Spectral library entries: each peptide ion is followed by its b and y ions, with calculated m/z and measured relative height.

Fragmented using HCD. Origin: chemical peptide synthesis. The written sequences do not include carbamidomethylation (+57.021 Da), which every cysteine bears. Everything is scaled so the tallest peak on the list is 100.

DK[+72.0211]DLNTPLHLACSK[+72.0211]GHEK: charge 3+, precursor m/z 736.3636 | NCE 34
147.113 100 y1
276.155 15 y2
316.150 75 b2
413.214 17 y3
431.177 77 b3
470.236 25 y4
966.468 28 b16++

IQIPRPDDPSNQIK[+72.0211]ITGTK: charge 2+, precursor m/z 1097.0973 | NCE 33
147.113 6 y1
242.150 32 b2
248.160 8 y2
305.182 24 y3
355.234 8 b3
406.230 52 y4
519.314 24 y5
608.388 7 b5
681.344 13 b12++
719.430 27 y6
820.468 26 b7
832.514 7 y7
837.944 5 b14++
935.495 100 b8
1233.622 7 b11
1258.700 48 y11
1361.681 17 b12
1373.727 6 y12
1474.765 28 b13
1674.881 17 b14
1787.965 12 b15

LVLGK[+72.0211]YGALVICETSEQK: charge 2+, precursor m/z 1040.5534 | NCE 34
147.113 49 y1
213.160 100 b2
275.171 36 y2
491.246 34 y4
583.381 22 b5
592.294 30 y5
721.336 50 y6
874.503 42 b8
1334.662 26 y12

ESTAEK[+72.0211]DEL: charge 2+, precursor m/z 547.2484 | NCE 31
132.102 100 y1
217.082 42 b2
318.130 5 b3
359.666 2 b6++
376.171 4 y3
389.167 15 b4
518.209 15 b5
576.288 6 y4
705.330 1 y5
718.325 6 b6
776.367 1 y6
833.352 14 b7
962.395 14 b8

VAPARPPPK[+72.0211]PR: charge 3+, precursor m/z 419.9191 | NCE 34
136.589 2 y2++
171.113 13 b2
175.119 13 y1
272.172 17 y2
285.174 1 y4++
333.700 5 y5++
382.227 7 y6++
460.277 5 y7++
472.288 5 y3
495.796 37 y8++
544.322 100 y9++
569.341 18 y4
579.841 20 y10++
666.393 8 y5
763.446 54 y6